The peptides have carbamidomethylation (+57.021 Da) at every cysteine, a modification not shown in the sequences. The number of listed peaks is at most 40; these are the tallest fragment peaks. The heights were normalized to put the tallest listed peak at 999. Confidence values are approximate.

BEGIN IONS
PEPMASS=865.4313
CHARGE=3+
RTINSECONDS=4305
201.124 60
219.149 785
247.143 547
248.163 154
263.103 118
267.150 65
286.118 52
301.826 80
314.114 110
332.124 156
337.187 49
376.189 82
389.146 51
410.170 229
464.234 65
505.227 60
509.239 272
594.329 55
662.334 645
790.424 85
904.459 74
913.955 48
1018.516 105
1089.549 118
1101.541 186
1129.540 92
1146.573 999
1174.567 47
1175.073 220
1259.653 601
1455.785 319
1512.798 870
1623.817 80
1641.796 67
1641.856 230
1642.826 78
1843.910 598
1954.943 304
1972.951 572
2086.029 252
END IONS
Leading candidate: VFFDIEW[Oxidation]EGPVLGANNKPTSETK - 0.90
Mods: oxidation on W7
Elemental formula: C118H176N28O38
Calculated monoisotopic mass: 2593.2700 Da
Precursor error: +0.8 ppm
Matched intensity: 90%
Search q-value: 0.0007
Species: Sordaria macrospora
Neutral mass: 2593.272 Da
Residues whose order the peaks leave open: V1-F2, F3-D4, P10-V11, P18-T19, S20-E21, T22-K23
Peak identities:
  1146.573 y11
  1512.798 y15
  219.149 a2
  662.334 y6
  1259.653 y12
  1843.910 y17
  1972.951 y18
  247.143 b2
  1455.785 y14
  1954.943 y18-H2O
  509.239 b4
  2086.029 y19
  1641.856 y16
  410.170 int. FFD
  332.124 int. EW[Oxidation]
  248.163 y2
  1089.549 y10
  263.103 int. FD
  314.114 int. EW[Oxidation]-H2O
  1018.516 y9
  1129.540 y11-NH3
  790.424 y7
  376.189 int. FDI
  1623.817 y16-H2O
  904.459 y8
  464.234 y4
  505.227 int. FDIE
  389.146 int. W[Oxidation]EG
  913.955 y17-NH3^2+
  1174.567 y21^2+

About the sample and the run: The sample was obtained from Sordaria macrospora. Recorded for this sample: strain: R19027 (wild type); genotype: wild type; genome: PRJNA391581; material: mycelium; time: 7 days; medium: BMM liquid medium; method: trypsin digestion, pH 8. Proteolysis was carried out with trypsin.